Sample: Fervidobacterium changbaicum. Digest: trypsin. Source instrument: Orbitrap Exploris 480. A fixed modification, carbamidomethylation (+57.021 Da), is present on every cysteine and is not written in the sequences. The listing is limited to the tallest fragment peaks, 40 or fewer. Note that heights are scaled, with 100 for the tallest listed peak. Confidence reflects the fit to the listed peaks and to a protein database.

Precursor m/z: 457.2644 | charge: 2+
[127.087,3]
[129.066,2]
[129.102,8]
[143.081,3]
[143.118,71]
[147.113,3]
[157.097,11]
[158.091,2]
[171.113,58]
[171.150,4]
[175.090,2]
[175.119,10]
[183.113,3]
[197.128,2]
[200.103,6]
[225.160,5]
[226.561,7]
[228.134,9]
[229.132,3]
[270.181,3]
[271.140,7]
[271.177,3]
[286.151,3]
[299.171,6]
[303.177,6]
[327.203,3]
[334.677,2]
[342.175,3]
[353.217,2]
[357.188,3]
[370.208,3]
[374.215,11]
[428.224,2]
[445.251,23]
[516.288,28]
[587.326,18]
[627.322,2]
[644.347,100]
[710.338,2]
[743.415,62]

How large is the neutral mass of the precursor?
Multiplying (m/z − 1.00728) by 2 gives a neutral mass of 912.514 Da.

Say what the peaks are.
175.119  y1
303.177  y3
374.215  y4
445.251  y5
516.288  y6
587.326  y7
644.347  y8
743.415  y9
171.113  b2
270.181  b3
327.203  b4
158.091  y1-NH3
229.132  y2-NH3
286.151  y3-NH3
357.188  y4-NH3
428.224  y5-NH3
627.322  y8-NH3
143.118  a2
129.066  internal GA
129.102  internal VG-CO
143.081  internal AA
157.097  internal VG
200.103  internal GAA
228.134  internal VGA
271.140  internal GAAA
299.171  internal VGAA

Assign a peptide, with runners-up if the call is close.
AVVGAAAAGAR (very high, 99%)